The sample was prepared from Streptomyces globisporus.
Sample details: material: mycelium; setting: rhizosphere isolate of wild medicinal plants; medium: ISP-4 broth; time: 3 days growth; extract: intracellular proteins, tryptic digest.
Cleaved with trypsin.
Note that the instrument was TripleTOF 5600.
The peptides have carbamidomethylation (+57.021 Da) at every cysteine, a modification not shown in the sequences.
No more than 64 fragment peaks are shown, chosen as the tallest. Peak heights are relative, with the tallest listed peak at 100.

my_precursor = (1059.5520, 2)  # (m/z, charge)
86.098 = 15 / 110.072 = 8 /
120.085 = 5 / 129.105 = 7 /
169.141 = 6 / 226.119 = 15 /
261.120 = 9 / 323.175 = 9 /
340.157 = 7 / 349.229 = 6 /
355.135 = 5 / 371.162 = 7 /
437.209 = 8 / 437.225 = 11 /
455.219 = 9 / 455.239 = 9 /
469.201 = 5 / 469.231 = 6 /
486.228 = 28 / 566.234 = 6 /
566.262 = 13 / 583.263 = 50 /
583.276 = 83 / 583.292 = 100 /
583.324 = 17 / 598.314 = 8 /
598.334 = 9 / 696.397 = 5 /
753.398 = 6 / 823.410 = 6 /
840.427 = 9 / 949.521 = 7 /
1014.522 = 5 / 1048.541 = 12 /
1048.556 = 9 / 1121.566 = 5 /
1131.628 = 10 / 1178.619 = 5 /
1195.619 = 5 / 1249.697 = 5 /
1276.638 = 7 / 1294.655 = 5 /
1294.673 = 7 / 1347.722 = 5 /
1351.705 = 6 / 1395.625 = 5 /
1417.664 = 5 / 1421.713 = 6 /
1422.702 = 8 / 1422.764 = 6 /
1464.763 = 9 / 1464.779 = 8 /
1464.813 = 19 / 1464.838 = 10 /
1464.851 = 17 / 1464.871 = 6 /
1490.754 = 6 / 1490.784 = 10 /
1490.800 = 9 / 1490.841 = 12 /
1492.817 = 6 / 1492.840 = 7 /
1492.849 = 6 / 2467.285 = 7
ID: [Carbamyl]-LGLIERDHAFVAGLPPQNQ
Probability correct: 30%
Competing matches: none of these (prob. 70%)
Observed mass: 2117.089 Da
Annotation:
86.098 = 15 = immonium L/I / 110.072 = 8 = immonium H /
120.085 = 5 = ? / 129.105 = 7 = ? /
169.141 = 6 = ? / 226.119 = 15 = ? /
261.120 = 9 = y2 / 323.175 = 9 = ? /
340.157 = 7 = ? / 349.229 = 6 = ? /
355.135 = 5 = ? / 371.162 = 7 = ? /
437.209 = 8 = ? / 437.225 = 11 = ? /
455.219 = 9 = ? / 455.239 = 9 = internal HAFV /
469.201 = 5 = y4-NH3 / 469.231 = 6 = ? /
486.228 = 28 = y4 / 566.234 = 6 = ? /
566.262 = 13 = y5-NH3 / 583.263 = 50 = ? /
583.276 = 83 = y5 / 583.292 = 100 = ? /
583.324 = 17 = ? / 598.314 = 8 = b10++ /
598.334 = 9 = ? / 696.397 = 5 = ? /
753.398 = 6 = y7 / 823.410 = 6 = ? /
840.427 = 9 = ? / 949.521 = 7 = ? /
1014.522 = 5 = ? / 1048.541 = 12 = ? /
1048.556 = 9 = b9 / 1121.566 = 5 = ? /
1131.628 = 10 = ? / 1178.619 = 5 = ? /
1195.619 = 5 = b10 / 1249.697 = 5 = ? /
1276.638 = 7 = ? / 1294.655 = 5 = ? /
1294.673 = 7 = b11 / 1347.722 = 5 = b12-H2O /
1351.705 = 6 = ? / 1395.625 = 5 = ? /
1417.664 = 5 = ? / 1421.713 = 6 = ? /
1422.702 = 8 = ? / 1422.764 = 6 = b13 /
1464.763 = 9 = ? / 1464.779 = 8 = ? /
1464.813 = 19 = ? / 1464.838 = 10 = ? /
1464.851 = 17 = ? / 1464.871 = 6 = ? /
1490.754 = 6 = ? / 1490.784 = 10 = ? /
1490.800 = 9 = ? / 1490.841 = 12 = ? /
1492.817 = 6 = ? / 1492.840 = 7 = ? /
1492.849 = 6 = ? / 2467.285 = 7 = ?